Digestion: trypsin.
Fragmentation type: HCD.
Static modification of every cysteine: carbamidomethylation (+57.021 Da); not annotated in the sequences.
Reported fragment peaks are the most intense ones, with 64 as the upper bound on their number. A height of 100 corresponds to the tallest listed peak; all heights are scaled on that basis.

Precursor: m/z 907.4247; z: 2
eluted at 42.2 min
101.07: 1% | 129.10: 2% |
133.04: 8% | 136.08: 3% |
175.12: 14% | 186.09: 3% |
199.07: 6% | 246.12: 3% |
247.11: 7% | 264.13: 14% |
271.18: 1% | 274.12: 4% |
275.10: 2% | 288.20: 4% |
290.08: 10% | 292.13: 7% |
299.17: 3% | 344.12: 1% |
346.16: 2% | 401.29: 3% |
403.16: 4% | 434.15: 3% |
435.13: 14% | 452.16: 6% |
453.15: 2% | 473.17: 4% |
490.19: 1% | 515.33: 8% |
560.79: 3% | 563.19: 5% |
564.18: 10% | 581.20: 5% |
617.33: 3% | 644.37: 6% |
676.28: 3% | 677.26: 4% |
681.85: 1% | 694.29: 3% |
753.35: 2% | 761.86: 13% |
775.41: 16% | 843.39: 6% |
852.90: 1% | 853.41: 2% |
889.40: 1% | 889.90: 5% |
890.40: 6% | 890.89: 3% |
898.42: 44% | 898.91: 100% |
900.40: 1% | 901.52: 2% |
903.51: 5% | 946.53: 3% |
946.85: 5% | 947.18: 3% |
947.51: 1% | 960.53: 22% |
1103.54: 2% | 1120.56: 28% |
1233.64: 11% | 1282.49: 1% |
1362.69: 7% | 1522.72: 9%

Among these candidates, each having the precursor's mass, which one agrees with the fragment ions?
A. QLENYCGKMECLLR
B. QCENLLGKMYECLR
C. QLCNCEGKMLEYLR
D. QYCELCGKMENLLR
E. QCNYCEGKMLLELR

D. The b and y ion matches total 4 for A, 3 for B, 3 for C, 21 for D and 3 for E.

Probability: 99%
Ions assigned: a1 = 101.07; immonium C(cam) = 133.04; immonium Y = 136.08; y1 = 175.12; a2 = 264.13; y2-NH3 = 271.18; b2-H2O = 274.12; b2-NH3 = 275.10; y2 = 288.20; int. CE = 290.08; b2 = 292.13; int. CGK = 346.16; y3 = 401.29; int. CEL = 403.16; b3-H2O = 434.15; b3-NH3 = 435.13; b3 = 452.16; int. YCE = 453.15; y4 = 515.33; y9++ = 560.79; b4-H2O = 563.19; b4-NH3 = 564.18; b4 = 581.20; y10++ = 617.33; y5 = 644.37; b5-H2O = 676.28; b5-NH3 = 677.26; y11++ = 681.85; b5 = 694.29; y12-NH3++ = 753.35; y12++ = 761.86; y6 = 775.41; y13++ = 843.39; parent-H2O++ = 898.42; parent-NH3++ = 898.91; y7 = 903.51; y8 = 960.53; y9-NH3 = 1103.54; y9 = 1120.56; y10 = 1233.64; b10-NH3 = 1282.49; y11 = 1362.69; y12 = 1522.72